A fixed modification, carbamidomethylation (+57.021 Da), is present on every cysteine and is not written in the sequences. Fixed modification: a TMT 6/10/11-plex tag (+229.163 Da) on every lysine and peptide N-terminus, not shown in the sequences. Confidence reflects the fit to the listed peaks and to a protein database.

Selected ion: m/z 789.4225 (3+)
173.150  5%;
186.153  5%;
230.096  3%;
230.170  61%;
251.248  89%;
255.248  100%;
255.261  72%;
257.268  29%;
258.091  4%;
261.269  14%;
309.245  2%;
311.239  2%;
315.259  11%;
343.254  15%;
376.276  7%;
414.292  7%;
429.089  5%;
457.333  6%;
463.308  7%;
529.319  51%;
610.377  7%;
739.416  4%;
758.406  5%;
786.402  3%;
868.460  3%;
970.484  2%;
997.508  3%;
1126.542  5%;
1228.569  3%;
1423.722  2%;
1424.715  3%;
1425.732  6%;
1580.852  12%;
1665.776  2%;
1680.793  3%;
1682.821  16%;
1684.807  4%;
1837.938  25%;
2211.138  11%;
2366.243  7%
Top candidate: LADPCPKEEEEFSK (secure)
Molecular formula: C96[13C]12H171N20[15N]3O33S
Theoretical neutral mass: 2365.2444 Da
Backbone bonds with an ion: 11 of 13
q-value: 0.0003
Measured neutral mass: 2365.246 Da
Order not shown by the fragments: P4-C5, P6-K7
Annotated peaks: y_1 = 376.276, y_2 = 463.308, y_3 = 610.377, y_4 = 739.416, y_5 = 868.460, y_6 = 997.508, y_7 = 1126.542, y_9 = 1580.852, y_11 = 1837.938, b_1 = 343.254, b_2 = 414.292, b_3 = 529.319, b_5 = 786.402, a_1 = 315.259, a_5 = 758.406, parent = 2366.243, internal PCPKEE = 970.484, intact tag = 230.170

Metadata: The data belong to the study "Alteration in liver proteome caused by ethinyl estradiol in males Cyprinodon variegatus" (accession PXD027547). This one is from Cyprinodon variegatus. Sample details: run type: fraction series; material: liver; sex: male; TMT mix: 5 ethinyl estradiol 100 ng/L pools and 5 solvent control (DMSO) pools; time: 7 days exposure. Proteolysis was carried out with trypsin. Mass spectrometer: LTQ Orbitrap Elite.